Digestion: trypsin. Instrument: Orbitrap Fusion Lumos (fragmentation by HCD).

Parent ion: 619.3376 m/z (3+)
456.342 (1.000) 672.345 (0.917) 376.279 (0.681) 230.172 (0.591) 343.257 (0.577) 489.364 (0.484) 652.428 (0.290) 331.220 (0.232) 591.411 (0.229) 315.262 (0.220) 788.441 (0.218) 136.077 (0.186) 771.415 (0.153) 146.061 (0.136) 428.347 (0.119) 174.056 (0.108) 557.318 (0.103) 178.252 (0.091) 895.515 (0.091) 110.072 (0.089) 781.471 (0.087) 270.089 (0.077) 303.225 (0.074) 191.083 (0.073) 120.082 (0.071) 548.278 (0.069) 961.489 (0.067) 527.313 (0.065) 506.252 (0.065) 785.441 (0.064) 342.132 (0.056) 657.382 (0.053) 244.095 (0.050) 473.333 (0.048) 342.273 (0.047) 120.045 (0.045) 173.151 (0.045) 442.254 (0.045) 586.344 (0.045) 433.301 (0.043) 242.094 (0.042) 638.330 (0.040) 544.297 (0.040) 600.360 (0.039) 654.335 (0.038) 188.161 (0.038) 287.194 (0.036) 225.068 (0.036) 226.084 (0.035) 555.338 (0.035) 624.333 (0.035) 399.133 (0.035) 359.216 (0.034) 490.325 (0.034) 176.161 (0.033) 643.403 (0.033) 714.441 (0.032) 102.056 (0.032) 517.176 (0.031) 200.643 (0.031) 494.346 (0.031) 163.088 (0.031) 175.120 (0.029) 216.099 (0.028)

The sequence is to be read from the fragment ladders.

Given a precursor m/z of 619.3376 and a charge of 3+, the neutral mass equals 1854.991 Da.

The y series is read from the C-terminus and starts from water plus a proton (19.018):
y1 376.279: +357.261 = K(+229.16)
y2 489.364: +113.085 = L/I
y3 652.428: +163.064 = Y
y4 781.471: +129.043 = E
y5 895.515: +114.044 = N
End of the y ladder to MH+: 960.48 = an unresolved gap

Stepping through the b ions from the N-terminus, beginning from a proton (1.007):
b1 331.220: +330.213 = T with the terminal +229.16
b3 557.318: +226.098 = maybe E + P; order not shown
b4 672.345: +115.027 = D
b5 771.415: +99.070 = V
b6 961.489: +190.074 = W(+3.99)

Together the steps give [TMT6plex]-T<gap 226.098>DVW[Trp->Kynurenin]NEYLK[TMT6plex], with each open stretch written as its mass. Mass does not tell L from I, so L stands for either.

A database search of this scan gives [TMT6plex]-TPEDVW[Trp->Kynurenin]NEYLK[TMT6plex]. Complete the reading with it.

The gap of 226.098 is PE, calculated 226.095.
Whole peptide: calculated 1854.977 Da, measured 1854.991.

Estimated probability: 0.90
Annotation: [(376.279, "y1"), (489.364, "y2"), (652.428, "y3"), (781.471, "y4"), (895.515, "y5"), (331.220, "b1"), (557.318, "b3"), (672.345, "b4"), (771.415, "b5"), (961.489, "b6"), (654.335, "b4-H2O"), (303.225, "a1"), (342.132, "internal PED"), (102.056, "E immonium"), (136.077, "Y immonium"), (230.172, "whole tag")]